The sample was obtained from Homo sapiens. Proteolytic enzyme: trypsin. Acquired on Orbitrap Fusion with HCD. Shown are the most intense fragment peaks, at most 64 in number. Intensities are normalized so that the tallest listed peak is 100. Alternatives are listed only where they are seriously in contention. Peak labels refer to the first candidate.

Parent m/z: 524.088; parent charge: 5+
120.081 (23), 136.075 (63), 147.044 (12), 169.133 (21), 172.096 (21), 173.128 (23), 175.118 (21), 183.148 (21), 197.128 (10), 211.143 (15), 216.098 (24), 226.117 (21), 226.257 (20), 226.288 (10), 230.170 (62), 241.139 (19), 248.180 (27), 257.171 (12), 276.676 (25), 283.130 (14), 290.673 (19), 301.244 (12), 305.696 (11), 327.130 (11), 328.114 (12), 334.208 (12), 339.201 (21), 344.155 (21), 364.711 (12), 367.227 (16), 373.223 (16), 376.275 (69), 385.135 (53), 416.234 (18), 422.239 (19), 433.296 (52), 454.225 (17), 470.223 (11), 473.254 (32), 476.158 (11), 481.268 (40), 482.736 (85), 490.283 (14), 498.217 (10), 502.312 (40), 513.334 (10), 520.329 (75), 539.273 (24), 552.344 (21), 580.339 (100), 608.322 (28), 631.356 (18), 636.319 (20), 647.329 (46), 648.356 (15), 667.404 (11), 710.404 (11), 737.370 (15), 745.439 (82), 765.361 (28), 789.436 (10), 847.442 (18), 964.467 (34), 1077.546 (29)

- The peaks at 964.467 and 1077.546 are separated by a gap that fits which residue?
  Peak-to-peak difference 113.079; matches leucine or isoleucine (L/I), residue mass 113.084.

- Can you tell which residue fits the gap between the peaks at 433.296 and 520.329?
  gap=87.033; residue=serine (S); residue mass=87.032

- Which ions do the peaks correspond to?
  580.339: b3, 482.736: b7²⁺, 745.439: y5, 520.329: y3, 376.275: y1, 230.170: intact tag, 385.135: PDDG internal, 433.296: y2, 502.312: y3-H2O, 481.268: b2, 964.467: b7, 1077.546: b8, 216.098: QS internal, 539.273: b8²⁺, 344.155: QSQ internal, 183.148: LP-CO internal, 226.117: PQ internal, 552.344: a3, 169.133: VP-CO internal, 339.201: b4²⁺, 241.139: b2²⁺, 290.673: b3²⁺, 631.356: y4-NH3, 454.225: b6²⁺, 373.223: y5²⁺, 367.227: b1, 211.143: LP internal, 328.114: PDD internal, 364.711: y5-NH3²⁺, 498.217: PDDGL internal, 197.128: VP internal

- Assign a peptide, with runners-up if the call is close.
  [+229.1629]-HNVPDDGLPLQSQQLPQSGK[+229.1629], 99%

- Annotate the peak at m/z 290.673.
  Ion b3²⁺ is the peak at m/z 290.673: the first 3 residues (HNV), charge 2+.

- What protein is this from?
  Tuftelin-interacting protein 11 (TFIP11, Q9UBB9), residues 289 to 308.

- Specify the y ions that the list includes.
  y1, y2, y3 and y5.